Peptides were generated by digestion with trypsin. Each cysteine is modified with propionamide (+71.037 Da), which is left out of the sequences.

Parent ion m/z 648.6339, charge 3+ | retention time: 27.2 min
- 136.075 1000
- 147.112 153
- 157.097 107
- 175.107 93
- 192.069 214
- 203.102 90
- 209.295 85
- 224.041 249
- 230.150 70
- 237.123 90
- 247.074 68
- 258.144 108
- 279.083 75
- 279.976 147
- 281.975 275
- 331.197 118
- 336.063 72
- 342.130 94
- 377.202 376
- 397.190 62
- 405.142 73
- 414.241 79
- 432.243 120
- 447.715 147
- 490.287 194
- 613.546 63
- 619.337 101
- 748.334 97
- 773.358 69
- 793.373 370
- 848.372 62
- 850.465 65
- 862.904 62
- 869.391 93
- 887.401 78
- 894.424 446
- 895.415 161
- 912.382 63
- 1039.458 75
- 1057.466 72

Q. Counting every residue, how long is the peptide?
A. Residues: 17.

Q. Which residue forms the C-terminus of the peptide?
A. Lysine, symbol K.

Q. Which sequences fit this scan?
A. TTKTPEDGGYTCEITEK
Assignment confidence: 0.99
Other possibilities: none found

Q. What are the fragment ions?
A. 136.075: imm Y, 147.112: y1+, 157.097: b3-H2O++, 175.107: a2+, 203.102: b2+, 230.150: TK internal, 258.144: y2-H2O+, 331.197: b3+, 342.130: PED internal, 377.202: y3+, 397.190: y6++, 405.142: TCE internal, 432.243: b4+, 447.715: y7++, 490.287: y4+, 773.358: b7+, 793.373: y6+, 869.391: b9-H2O+, 887.401: b9+, 894.424: y7+

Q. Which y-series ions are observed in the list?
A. y1, y3, y4, y6 and y7.

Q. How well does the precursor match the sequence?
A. -1.6 ppm, based on a calculated m/z of 648.6349.

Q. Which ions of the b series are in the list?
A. b2, b3, b4, b7 and b9.